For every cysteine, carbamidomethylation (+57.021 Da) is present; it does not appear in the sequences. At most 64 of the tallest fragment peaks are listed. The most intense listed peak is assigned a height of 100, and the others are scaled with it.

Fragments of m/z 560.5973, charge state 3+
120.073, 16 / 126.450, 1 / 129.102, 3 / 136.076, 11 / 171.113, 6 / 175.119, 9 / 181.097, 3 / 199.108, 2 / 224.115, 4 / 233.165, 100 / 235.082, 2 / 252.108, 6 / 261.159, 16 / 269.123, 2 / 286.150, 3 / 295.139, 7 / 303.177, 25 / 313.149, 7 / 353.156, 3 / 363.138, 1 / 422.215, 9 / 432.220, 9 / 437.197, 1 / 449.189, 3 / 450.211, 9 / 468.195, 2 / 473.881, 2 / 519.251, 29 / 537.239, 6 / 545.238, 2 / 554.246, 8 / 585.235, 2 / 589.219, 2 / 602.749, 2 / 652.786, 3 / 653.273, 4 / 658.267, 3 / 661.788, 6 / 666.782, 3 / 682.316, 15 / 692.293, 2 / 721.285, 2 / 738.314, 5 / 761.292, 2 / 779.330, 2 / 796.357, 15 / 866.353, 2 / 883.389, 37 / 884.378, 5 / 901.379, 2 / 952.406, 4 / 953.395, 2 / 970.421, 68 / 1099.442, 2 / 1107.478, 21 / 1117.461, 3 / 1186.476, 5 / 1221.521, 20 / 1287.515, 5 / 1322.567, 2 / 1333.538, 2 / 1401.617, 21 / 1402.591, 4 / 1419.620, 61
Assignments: {"y1 +R": 175.119, "y2 +Q": 303.177, "y3 +E": 432.220, "y4 +S": 519.251, "y5 +Y": 682.316, "y6 +N": 796.357, "y7 +S": 883.389, "y8 +S": 970.421, "y9 +H": 1107.478, "y9^2": 554.246, "y10 +N": 1221.521, "y11 +T": 1322.567, "y11^2": 661.788, "y12 +P": 1419.620, "y12^3": 473.881, "b2 +FL": 261.159, "y2-NH3": 286.150, "y6-NH3": 779.330, "y8-H2O": 952.406, "y8-NH3": 953.395, "y9-H2O^2": 545.238, "y10-NH3^2": 602.749, "y11-H2O^2": 652.786, "y11-NH3^2": 653.273, "y12-H2O": 1401.617, "y12-NH3": 1402.591, "a2": 233.165, "int. PT-CO": 171.113, "int. PT-H2O": 181.097, "int. PT": 199.108, "int. NH-CO": 224.115, "int. NH": 252.108, "int. PTN-H2O": 295.139, "int. PTN": 313.149, "int. TNH": 353.156, "int. PTNH": 450.211, "int. PTNHS": 537.239, "Y immonium": 136.076}
Sequence: FLPTNHSSNYSEQR
Match confidence: 99%
Modifications: none; Chemical formula: C72H106N22O25; Error: +0.1 ppm; Intensity explained: 87%; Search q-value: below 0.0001; Source protein: Nudix hydrolase domain-containing protein (SMACR_04911, A0A8S8ZLJ3); Position in protein: 322-335; Species: Sordaria macrospora; Precursor neutral mass: 1678.770 Da; Stretches of unproven order: F1-L2

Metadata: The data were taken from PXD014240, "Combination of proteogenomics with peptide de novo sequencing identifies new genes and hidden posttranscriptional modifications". Taxonomy: Sordaria macrospora. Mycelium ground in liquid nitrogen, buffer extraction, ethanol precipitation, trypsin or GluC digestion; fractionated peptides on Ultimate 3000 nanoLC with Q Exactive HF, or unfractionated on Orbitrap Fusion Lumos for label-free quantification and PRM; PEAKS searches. Sample details: strain: R19027 (wild type); genotype: wild type; genome: PRJNA391581; material: mycelium; time: 7 days; medium: BMM liquid medium; method: trypsin digestion, pH 8. The enzyme used for digestion was trypsin.